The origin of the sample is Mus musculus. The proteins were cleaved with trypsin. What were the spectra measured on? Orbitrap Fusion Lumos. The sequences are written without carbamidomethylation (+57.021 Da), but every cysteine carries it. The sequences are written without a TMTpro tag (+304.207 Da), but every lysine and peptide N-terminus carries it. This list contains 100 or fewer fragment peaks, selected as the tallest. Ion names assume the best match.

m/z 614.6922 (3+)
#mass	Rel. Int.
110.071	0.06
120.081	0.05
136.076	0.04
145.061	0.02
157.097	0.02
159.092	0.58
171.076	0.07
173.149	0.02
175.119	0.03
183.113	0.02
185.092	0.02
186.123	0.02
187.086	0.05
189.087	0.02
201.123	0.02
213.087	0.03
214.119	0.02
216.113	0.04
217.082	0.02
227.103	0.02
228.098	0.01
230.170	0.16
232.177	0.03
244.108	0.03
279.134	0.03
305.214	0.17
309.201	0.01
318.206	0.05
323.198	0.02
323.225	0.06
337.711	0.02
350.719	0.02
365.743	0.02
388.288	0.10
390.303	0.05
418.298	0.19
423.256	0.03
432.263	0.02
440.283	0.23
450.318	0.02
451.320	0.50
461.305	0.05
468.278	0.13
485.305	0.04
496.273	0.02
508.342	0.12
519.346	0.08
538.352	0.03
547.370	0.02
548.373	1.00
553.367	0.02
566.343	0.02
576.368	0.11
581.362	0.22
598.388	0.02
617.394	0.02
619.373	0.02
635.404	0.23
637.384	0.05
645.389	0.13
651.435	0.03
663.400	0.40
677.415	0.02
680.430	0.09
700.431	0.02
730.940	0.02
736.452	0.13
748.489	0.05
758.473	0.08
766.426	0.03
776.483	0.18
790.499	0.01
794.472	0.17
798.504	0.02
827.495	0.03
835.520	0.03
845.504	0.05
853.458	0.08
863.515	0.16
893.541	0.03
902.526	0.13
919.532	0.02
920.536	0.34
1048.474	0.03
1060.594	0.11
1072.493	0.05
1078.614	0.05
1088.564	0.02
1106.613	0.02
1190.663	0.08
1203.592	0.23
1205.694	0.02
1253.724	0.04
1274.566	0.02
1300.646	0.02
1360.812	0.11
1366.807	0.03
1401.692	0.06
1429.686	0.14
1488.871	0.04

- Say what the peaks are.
  451.320 y1 +K | 548.373 y2 +P | 635.404 y3 +S | 318.206 y3^2 | 736.452 y4 +T | 418.298 b1 +L | 519.346 b2 +T | 576.368 b3 +G | 663.400 b4 +S | 776.483 b5 +L | 863.515 b6 +S | 920.536 b7 +G | 1106.613 b8 +W | 617.394 y3-H2O | 309.201 y3-H2O^2 | 645.389 b4-H2O | 758.473 b5-H2O | 845.504 b6-H2O | 902.526 b7-H2O | 390.303 a1 | 748.489 a5 | 835.520 a6 | 1078.614 a8 | 145.061 int(GS) | 157.097 int(SP-CO) | 171.076 int(TS-H2O) | 183.113 int(SL-H2O) | 185.092 int(SP) | 189.087 int(TS) | 201.123 int(SL) | 216.113 int(GW-CO) | 244.108 int(GW) | 159.092 imm(W) | 305.214 tag ion

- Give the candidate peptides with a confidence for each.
  #1 LTGSLSGWTSPK (0.99)